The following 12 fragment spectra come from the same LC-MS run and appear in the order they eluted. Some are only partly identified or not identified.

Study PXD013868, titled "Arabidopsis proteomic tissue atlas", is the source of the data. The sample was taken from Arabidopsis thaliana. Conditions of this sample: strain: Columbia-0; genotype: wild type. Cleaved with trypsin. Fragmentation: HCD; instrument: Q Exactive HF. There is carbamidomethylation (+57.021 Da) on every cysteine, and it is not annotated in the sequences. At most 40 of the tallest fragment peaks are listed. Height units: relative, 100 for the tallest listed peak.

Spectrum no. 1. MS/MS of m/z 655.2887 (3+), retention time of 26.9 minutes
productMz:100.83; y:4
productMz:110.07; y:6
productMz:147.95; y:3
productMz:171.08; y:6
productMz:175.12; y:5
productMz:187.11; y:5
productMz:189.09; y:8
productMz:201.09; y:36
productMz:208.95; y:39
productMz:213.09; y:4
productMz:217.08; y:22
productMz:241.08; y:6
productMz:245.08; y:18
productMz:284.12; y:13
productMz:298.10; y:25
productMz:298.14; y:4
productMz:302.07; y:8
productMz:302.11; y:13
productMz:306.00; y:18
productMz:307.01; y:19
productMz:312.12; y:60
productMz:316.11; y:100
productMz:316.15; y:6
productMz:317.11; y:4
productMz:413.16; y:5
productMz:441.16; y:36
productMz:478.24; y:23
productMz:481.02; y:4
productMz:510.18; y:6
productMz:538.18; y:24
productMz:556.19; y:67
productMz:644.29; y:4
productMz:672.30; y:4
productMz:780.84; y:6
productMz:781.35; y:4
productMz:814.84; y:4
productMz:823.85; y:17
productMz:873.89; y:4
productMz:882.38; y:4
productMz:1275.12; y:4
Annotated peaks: y(1) +R (175.12), y(8)^2 (478.24), y(12)^2 (672.30), y(15)^2 +STD (823.85), b(2) +TD (217.08), b(3) +V (316.15), y(15)-H2O^2 (814.84), b(3)-H2O (298.14), a(2) (189.09), Imm-H (110.07)
Top hit: TDVSTDGDTDHRDLGSDR selected as M+2
Match probability: 85%
Formula: C75H120N26O36 | Explained intensity: 15% | Order not shown by the fragments: T1-D2, S4-D6, G7-D10, H11-D17

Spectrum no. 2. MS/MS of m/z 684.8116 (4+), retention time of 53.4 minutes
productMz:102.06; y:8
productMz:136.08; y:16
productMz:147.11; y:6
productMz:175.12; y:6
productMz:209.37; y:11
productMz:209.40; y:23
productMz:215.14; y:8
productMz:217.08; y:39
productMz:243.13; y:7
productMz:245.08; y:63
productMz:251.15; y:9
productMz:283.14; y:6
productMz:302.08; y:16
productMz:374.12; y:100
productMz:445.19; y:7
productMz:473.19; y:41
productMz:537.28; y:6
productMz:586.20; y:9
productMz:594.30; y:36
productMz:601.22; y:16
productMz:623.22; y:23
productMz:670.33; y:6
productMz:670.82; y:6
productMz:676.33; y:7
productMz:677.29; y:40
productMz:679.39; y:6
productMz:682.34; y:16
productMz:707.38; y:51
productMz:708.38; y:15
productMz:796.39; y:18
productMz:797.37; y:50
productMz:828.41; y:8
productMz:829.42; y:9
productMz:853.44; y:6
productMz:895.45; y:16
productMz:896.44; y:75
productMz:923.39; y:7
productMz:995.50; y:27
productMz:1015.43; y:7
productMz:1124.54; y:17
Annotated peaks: y(1) +R (175.12), y(14)^2 (670.33), y(18)^2 (923.39), y(20)^2 +PS (1015.43), y(20)^3 (677.29), b(6) (537.28), b(7) +G (594.30), b(8) +L (707.38), a(8) (679.39), Imm-E (102.06), y(14)^2 13C (670.82)
Top hit: AHGTAVGLPSEDDM[+15.9949]GNSEVGHN[+0.9840]ALGAGR
Match probability: 45%
Alternatives: AHGTAVGLPSEDDM[+15.9949]GN[+0.9840]SEVGHNALGAGR (20%)

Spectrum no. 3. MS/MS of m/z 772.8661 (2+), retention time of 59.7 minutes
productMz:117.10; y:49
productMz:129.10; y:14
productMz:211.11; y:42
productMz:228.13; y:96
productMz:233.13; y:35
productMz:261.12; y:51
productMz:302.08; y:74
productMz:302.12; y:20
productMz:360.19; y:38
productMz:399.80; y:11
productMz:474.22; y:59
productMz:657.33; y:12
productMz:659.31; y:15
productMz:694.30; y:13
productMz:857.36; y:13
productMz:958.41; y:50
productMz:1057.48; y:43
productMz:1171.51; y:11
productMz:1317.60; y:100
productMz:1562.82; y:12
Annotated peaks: y(4) (474.22), y(6) +GY (694.30), y(7) +Y (857.36), y(8) +T (958.41), y(9) +V (1057.48), y(11) +PY (1317.60), y(11)^2 (659.31), b(2) +VQ (228.13), y(1)-H2O (129.10), b(2)-NH3 (211.11), internal PY-CO (233.13), internal PY (261.12), internal PYV (360.19)
Top hit: VQPYVTYGYPN[+0.9840]DK
Match probability: 90%
Formula: C72H101N15O23 | Explained intensity: 75% | From protein: Large ribosomal subunit protein uL30z (RPL7A, Q9SAI5) | Protein positions: 134-146 | Species: Arabidopsis thaliana | Order not shown by the fragments: V1-Q2, P3-Y4, G8-Y9, P10-K13

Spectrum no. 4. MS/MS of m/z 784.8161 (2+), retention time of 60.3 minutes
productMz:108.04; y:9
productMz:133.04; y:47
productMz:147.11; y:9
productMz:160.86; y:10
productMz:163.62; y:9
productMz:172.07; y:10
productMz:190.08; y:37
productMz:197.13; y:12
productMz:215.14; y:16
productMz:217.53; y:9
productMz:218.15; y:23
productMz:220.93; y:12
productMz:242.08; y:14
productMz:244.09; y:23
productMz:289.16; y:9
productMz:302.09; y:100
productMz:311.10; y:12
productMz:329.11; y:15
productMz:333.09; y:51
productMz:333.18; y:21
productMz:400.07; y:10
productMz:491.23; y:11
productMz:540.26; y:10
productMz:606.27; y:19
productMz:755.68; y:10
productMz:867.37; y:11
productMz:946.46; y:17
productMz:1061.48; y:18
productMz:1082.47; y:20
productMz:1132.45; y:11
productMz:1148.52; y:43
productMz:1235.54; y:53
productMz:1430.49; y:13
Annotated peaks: y(1) +K (147.11), y(2) +A (218.15), y(3) +D (333.18), y(8) (946.46), y(9) +D (1061.48), y(10) +S (1148.52), y(11) +S (1235.54), b(3) +DGC (333.09), Imm-C(cam) (133.04)
Top hit: DGCSSDYSSYLDAK selected as M+1
Match probability: 99%
Formula: C64H94N16O28S | Explained intensity: 41% | Order not shown by the fragments: D1-C3, Y7-L11

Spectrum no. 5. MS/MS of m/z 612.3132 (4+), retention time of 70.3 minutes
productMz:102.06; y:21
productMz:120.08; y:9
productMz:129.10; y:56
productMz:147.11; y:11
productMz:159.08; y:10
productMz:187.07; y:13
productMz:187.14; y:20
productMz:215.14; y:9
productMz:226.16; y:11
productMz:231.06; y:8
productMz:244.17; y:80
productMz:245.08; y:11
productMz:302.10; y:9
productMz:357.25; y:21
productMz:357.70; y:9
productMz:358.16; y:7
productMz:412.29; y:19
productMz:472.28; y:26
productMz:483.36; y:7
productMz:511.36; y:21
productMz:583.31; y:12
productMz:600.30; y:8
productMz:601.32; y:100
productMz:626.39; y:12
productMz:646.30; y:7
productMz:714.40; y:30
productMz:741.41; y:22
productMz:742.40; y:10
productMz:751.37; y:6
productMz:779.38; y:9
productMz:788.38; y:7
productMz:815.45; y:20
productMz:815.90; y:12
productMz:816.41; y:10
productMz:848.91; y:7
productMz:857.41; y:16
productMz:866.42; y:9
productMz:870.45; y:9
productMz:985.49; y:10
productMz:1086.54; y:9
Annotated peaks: y(1) +K (147.11), y(2) +P (244.17), y(3) +L (357.25), y(4) +D (472.28), y(5) +E (601.32), y(6) +I (714.40), y(6)^2 (357.70), y(7) +T (815.45), y(14)^2 (788.38), b(4) (412.29), b(5) +V (511.36), b(6) +D (626.39), b(7) +D (741.41), b(8) +E (870.45), b(9) +D (985.49), b(10) +T (1086.54), b(14)^2 (751.37), b(15)^2 +E (815.90), b(16)^2 +T (866.42), y(1)-H2O (129.10), y(2)-H2O (226.16), y(5)-H2O (583.31), b(16)-H2O^2 (857.41), a(5) (483.36), internal EG-CO (159.08), internal EG (187.07), internal TI-CO (187.14), internal TI (215.14), internal DD (231.06), internal DE (245.08), internal IED (358.16), Imm-E (102.06)
Top hit: KLGLVDDEDTKTEGETIEDLPK selected as M+1
Match probability: 99%
Formula: C104H173N25O42 | Explained intensity: 90% | Order not shown by the fragments: K1-L4, K11-G14

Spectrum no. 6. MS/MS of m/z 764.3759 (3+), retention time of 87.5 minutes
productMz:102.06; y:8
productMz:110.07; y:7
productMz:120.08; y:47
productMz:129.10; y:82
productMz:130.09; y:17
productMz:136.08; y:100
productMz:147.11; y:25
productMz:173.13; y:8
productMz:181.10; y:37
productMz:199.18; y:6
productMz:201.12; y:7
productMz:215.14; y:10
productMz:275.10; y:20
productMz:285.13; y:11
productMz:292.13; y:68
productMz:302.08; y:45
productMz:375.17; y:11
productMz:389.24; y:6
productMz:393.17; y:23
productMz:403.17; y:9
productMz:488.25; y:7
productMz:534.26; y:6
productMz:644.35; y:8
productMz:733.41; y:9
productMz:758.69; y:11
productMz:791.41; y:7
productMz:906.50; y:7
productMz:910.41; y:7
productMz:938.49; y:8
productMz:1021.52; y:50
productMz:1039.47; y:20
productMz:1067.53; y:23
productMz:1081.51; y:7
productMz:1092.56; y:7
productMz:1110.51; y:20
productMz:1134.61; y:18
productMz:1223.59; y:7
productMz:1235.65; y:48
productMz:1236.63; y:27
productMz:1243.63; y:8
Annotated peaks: y(1) +K (147.11), y(7) (910.41), y(8) +E (1039.47), y(9) +A (1110.51), y(10) +I (1223.59), y(17)^2 (1081.51), b(5) (644.35), b(6) +F (791.41), b(7) +F (938.49), b(8) +E (1067.53), b(8)^2 (534.26), y(1)-H2O (129.10), y(1)-NH3 (130.09), internal CLE (403.17), Imm-E (102.06), Imm-F (120.08), Imm-Y (136.08)
Top hit: KCLELFFEIAENKEDYNK selected as M+1
Match probability: 99%
Formula: C103H156N24O33S | Explained intensity: 47% | Order not shown by the fragments: C2-L5, N12-N17

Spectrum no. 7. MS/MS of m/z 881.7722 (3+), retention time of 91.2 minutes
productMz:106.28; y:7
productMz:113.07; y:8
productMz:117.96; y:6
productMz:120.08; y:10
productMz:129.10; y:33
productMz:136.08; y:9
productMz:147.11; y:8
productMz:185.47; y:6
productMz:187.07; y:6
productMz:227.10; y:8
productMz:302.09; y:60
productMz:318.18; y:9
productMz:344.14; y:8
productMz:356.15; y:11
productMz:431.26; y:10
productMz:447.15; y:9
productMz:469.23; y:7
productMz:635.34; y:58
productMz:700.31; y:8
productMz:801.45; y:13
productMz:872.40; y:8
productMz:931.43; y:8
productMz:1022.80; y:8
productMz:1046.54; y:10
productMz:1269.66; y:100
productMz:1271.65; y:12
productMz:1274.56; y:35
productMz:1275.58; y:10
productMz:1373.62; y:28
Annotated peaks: y(1) +K (147.11), y(3) +GN (318.18), y(4) +L (431.26), y(7) +QLE (801.45), y(11) (1269.66), y(11)^2 (635.34), b(4) (447.15), b(9) (931.43), b(12) +VED (1274.56), b(13) +V (1373.62), y(1)-H2O (129.10), internal PE (227.10), internal VED (344.14), internal PEE (356.15), internal PEEL (469.23)
Top hit: GMEEKPASTVEDVPEELQLELGNK selected as M+1
Match probability: 90%
Formula: C112H184N28O43S | Explained intensity: 67% | Order not shown by the fragments: G1-E4, K5-T9, V10-D12, P14-L17, Q18-E20, G22-N23

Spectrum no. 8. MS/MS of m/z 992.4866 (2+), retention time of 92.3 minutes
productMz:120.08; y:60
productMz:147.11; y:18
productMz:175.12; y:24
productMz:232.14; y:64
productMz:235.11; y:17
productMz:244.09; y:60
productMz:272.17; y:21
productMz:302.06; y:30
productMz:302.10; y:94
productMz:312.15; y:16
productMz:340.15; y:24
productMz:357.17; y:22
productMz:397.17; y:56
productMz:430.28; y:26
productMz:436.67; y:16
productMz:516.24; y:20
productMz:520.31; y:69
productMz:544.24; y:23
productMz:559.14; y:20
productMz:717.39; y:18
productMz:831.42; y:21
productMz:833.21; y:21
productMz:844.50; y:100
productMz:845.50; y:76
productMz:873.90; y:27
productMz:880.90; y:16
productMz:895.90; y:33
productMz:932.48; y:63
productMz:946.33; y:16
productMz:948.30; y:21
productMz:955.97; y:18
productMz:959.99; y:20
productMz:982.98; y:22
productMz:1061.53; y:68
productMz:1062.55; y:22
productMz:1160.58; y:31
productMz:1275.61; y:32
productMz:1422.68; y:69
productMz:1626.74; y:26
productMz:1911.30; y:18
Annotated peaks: y(1) +R (175.12), y(2) +G (232.14), y(4) +VV (430.28), y(7) +TGE (717.39), y(8) +N (831.42), y(9) +T (932.48), y(10) +E (1061.53), y(11) +V (1160.58), y(12) +D (1275.61), y(13) +F (1422.68), b(2) +QD (244.09), b(3) +I (357.17), b(3)-NH3 (340.15), b(4)-NH3 (397.17), b(5)-NH3 (544.24), prec-H2O^2 (982.98), Imm-F (120.08)
Top hit: QDIGFFDVETNTGEVVGR selected as M+1
Match probability: 90%
Formula: C86H131N23O31 | Explained intensity: 48% | Order not shown by the fragments: Q1-D2, G4-F5, T12-E14

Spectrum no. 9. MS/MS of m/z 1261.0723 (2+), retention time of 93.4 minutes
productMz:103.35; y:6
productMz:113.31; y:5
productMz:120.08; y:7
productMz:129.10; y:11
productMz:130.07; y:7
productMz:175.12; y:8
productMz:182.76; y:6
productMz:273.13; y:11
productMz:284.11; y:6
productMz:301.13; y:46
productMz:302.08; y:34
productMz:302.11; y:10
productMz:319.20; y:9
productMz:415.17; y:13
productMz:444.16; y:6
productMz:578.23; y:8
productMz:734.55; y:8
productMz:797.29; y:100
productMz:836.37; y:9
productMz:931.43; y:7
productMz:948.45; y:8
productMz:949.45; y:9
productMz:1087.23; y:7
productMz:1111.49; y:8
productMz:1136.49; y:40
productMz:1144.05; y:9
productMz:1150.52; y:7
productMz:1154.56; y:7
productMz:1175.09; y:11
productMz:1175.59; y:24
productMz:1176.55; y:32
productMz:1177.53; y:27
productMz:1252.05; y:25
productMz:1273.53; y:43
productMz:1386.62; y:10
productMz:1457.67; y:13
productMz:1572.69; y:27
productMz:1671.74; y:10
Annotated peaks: y(3) +TAK (319.20), y(7) (836.37), y(10) +NGE (1136.49), y(11) +H (1273.53), y(12) +I (1386.62), y(13) +A (1457.67), y(14) +D (1572.69), y(15) +V (1671.74), b(2) +NW (301.13), b(3) +N (415.17), b(4) +Y (578.23), b(8) (948.45), y(1)-H2O (129.10), b(2)-NH3 (284.11), b(8)-NH3 (931.43), a(2) (273.13), prec-NH3^2 (1252.05), b(8) 13C (949.45)
Top hit: NWNYTGLVDAIHNGEGNCWTAK selected as M+1
Match probability: 99%
Formula: C110H158N32O35S | Explained intensity: 48% | Order not shown by the fragments: N1-W2, T5-L7, N13-E15, G16-W19, T20-K22

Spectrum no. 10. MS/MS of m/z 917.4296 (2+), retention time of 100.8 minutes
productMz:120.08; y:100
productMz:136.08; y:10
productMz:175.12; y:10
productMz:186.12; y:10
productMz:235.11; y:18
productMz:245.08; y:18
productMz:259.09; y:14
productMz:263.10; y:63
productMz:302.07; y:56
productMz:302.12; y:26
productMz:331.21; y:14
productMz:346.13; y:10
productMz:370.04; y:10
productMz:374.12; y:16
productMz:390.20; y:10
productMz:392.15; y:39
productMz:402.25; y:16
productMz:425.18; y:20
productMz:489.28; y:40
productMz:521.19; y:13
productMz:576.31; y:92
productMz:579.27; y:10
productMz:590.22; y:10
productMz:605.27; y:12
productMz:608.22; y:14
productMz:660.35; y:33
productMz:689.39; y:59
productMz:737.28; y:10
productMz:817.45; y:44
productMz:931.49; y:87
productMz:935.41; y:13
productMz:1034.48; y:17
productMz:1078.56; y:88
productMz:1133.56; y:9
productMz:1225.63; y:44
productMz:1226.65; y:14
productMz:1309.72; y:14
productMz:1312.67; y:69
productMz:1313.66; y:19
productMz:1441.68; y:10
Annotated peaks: y(1) +R (175.12), y(3) +GV (331.21), y(4) +A (402.25), y(5) +S (489.28), y(6) +S (576.31), y(7) +L (689.39), y(8) +Q (817.45), y(9) +N (931.49), y(10) +F (1078.56), y(11) +F (1225.63), y(12) +S (1312.67), b(2) +FD (263.10), b(3) +E (392.15), b(4) +E (521.19), b(5) +S (608.22), b(6)-H2O (737.28), a(2) (235.11), internal DE (245.08), internal EE (259.09), internal EES (346.13), internal DEE (374.12), Imm-F (120.08)
Top hit: FDEESFFNQLSSAGVR selected as M+1
Match probability: 99%
Formula: C81H117N21O28 | Explained intensity: 74% | Order not shown by the fragments: F1-D2, G14-V15

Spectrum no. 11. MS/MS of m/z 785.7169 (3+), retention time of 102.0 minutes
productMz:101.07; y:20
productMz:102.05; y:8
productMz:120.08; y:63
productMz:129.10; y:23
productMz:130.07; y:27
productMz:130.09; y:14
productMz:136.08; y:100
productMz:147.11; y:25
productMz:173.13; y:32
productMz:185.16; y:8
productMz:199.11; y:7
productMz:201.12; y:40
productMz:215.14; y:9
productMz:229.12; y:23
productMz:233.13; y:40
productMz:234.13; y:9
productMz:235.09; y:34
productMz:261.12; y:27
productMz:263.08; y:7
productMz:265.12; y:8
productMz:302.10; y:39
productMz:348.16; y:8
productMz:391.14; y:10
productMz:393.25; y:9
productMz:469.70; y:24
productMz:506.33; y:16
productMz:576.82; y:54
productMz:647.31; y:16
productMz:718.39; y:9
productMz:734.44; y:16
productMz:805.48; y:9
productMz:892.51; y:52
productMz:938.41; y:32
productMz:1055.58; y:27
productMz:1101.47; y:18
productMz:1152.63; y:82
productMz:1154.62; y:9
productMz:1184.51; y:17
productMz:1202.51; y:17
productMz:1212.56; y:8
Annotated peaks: y(1) +K (147.11), y(3) +FV (393.25), y(4) +I (506.33), y(6) +LD (734.44), y(7) +A (805.48), y(8) +S (892.51), y(9) +Y (1055.58), y(10) +P (1152.63), y(10)^2 (576.82), b(8) (938.41), b(8)^2 (469.70), b(9) +Y (1101.47), b(10) +T (1202.51), y(1)-H2O (129.10), y(1)-NH3 (130.09), b(10)-H2O (1184.51), internal TP (199.11), internal LD-CO (201.12), internal LD (229.12), internal PY-CO (233.13), internal PY (261.12), internal YT (265.12), internal PYS (348.16), internal PYSALD (647.31), Imm-F (120.08), Imm-Y (136.08)
Top hit: VPHM[+15.9949]LDNDYTPYSALDIFVK selected as M+1
Match probability: 98%
Formula: C108H160N24O33S | Explained intensity: 77% | Order not shown by the fragments: V1-D8, L15-D16, F18-V19

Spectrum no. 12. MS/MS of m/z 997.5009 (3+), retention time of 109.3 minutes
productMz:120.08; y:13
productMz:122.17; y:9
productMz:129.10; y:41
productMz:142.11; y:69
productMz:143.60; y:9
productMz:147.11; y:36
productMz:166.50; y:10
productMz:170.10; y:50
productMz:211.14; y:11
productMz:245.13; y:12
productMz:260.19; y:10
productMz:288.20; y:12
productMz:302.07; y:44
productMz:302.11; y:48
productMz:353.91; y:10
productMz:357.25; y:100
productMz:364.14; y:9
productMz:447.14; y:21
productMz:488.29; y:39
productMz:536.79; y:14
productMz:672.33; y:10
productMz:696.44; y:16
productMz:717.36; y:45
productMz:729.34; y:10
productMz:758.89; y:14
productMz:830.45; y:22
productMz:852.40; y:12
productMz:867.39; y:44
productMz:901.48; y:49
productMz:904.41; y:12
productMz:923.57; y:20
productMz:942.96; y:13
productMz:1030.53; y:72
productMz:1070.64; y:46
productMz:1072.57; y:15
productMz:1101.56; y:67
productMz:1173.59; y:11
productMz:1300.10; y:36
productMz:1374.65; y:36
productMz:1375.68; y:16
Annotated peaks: y(1) +K (147.11), y(2) +I (260.19), y(3) +P (357.25), y(4) +M (488.29), y(6) +ND (717.36), y(7) +L (830.45), y(8) +A (901.48), y(9) +E (1030.53), y(10) +A (1101.56), y(13) +DSA (1374.65), y(16)^2 +DDV (852.40), b(6) (696.44), b(8) +NL (923.57), b(9) +F (1070.64), b(13)^2 (758.89), y(1)-H2O (129.10), b(2)-NH3 (211.14), internal SEDD (447.14), Imm-F (120.08)
Top hit: KVLNQLNLFSEDDVDSAAEALNDMPIK selected as M+1
Match probability: 99%
Formula: C129H209N33O46S | Explained intensity: 59% | Order not shown by the fragments: K1-L6, N7-L8, S10-E11, D15-A17, N22-D23